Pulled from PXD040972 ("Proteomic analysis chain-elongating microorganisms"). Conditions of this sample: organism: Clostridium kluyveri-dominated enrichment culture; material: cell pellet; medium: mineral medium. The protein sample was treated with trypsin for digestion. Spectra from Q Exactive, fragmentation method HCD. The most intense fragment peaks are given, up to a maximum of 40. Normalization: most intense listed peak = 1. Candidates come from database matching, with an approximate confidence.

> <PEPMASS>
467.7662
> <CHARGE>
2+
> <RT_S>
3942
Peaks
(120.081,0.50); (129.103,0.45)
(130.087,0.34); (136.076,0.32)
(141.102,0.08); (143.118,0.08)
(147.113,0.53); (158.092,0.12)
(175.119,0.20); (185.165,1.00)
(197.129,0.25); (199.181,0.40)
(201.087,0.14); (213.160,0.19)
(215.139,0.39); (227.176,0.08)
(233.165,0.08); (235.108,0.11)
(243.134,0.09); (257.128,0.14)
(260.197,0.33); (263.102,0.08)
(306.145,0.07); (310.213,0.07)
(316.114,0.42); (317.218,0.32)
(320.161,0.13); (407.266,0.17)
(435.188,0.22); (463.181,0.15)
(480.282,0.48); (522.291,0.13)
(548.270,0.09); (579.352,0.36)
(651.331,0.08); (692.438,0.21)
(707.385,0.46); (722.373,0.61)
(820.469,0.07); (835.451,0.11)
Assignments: 120.081: immonium F, 129.103: y(1)-H2O, 130.087: y(1)-NH3, 147.113: y(1), 185.165: a(2), 213.160: b(2), 260.197: y(2), 316.114: internal-AED, 407.266: y(3), 463.181: internal-AEDF, 522.291: y(4), 651.331: y(5), 722.373: y(6), 835.451: y(7)
Potential peptides:
* VIAEDFLK [99%]
Molecular formula: C44H71N9O13
Calculated monoisotopic mass: 933.5171 Da
Error: +0.8 ppm
Bonds covered: 7 of 7
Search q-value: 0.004
Precursor neutral mass: 933.518 Da
Residues the ladder does not order: none